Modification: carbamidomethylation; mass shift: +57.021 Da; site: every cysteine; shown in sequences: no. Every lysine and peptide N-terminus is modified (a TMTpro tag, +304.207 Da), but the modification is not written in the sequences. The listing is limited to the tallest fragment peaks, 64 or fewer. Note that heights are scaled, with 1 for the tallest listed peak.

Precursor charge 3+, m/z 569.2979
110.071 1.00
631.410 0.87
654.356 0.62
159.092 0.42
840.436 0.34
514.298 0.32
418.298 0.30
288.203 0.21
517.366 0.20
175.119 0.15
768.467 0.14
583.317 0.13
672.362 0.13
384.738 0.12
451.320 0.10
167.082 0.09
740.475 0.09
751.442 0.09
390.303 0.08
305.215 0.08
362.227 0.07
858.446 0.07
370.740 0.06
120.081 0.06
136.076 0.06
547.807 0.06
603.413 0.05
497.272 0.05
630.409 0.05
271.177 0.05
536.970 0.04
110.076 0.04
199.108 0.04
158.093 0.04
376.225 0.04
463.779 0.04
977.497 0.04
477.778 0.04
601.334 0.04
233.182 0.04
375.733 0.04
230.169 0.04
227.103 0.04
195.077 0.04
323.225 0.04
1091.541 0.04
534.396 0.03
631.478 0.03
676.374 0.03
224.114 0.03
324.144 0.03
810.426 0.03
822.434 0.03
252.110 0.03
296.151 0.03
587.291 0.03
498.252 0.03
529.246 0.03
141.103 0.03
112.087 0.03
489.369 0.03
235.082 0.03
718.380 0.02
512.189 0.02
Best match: IVNHWAS[Phospho]PELR
Certainty: 0.99
Formula: C68[13C]7H118N19[15N]2O22P
Calculated mass: 1704.8673 Da
Explained intensity: 81%
Backbone bonds with an ion: 8 of 10
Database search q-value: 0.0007
From protein: Protein transport protein Sec16A (SEC16A, O15027)
Precursor neutral mass: 1704.872 Da
Residues whose order the peaks leave open: A6-S7, P8-E9
Interpreted peaks:
110.071 1.00 <imm(H)>
631.410 0.87 <b3>
654.356 0.62 <y6-H3PO4>
159.092 0.42 <imm(W)>
840.436 0.34 <y7-H3PO4>
514.298 0.32 <y4>
418.298 0.30 <b1>
288.203 0.21 <y2>
517.366 0.20 <b2>
175.119 0.15 <y1>
768.467 0.14 <b4>
583.317 0.13 <y5-H3PO4>
672.362 0.13 <unknown>
384.738 0.12 <b4^2+>
451.320 0.10 <unknown>
167.082 0.09 <unknown>
740.475 0.09 <a4>
751.442 0.09 <b4-NH3>
390.303 0.08 <a1>
305.215 0.08 <cleaved tag>
362.227 0.07 <unknown>
858.446 0.07 <unknown>
370.740 0.06 <unknown>
120.081 0.06 <unknown>
136.076 0.06 <unknown>
547.807 0.06 <b7-H3PO4^2+>
603.413 0.05 <a3>
497.272 0.05 <y4-NH3>
630.409 0.05 <unknown>
271.177 0.05 <y2-NH3>
536.970 0.04 <unknown>
110.076 0.04 <unknown>
199.108 0.04 <internal PE-CO>
158.093 0.04 <y1-NH3>
376.225 0.04 <b4-NH3^2+>
463.779 0.04 <unknown>
977.497 0.04 <y8-H3PO4>
477.778 0.04 <b5^2+>
601.334 0.04 <unknown>
233.182 0.04 <unknown>
375.733 0.04 <b4-H2O^2+>
230.169 0.04 <unknown>
227.103 0.04 <internal PE>
195.077 0.04 <unknown>
323.225 0.04 <unknown>
1091.541 0.04 <y9-H3PO4>
534.396 0.03 <unknown>
631.478 0.03 <unknown>
676.374 0.03 <unknown>
224.114 0.03 <internal NH-CO>
324.144 0.03 <internal HW>
810.426 0.03 <unknown>
822.434 0.03 <unknown>
252.110 0.03 <internal NH>
296.151 0.03 <internal HW-CO>
587.291 0.03 <unknown>
498.252 0.03 <unknown>
529.246 0.03 <unknown>
141.103 0.03 <unknown>
112.087 0.03 <imm(R-NH3)>
489.369 0.03 <a2>
235.082 0.03 <unknown>
718.380 0.02 <unknown>
512.189 0.02 <unknown>

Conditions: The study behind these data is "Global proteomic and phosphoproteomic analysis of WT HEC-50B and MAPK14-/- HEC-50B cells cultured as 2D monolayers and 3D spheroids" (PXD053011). The sample analysed here came from Homo sapiens. Digest: trypsin. Acquired on Orbitrap Exploris 480 with HCD.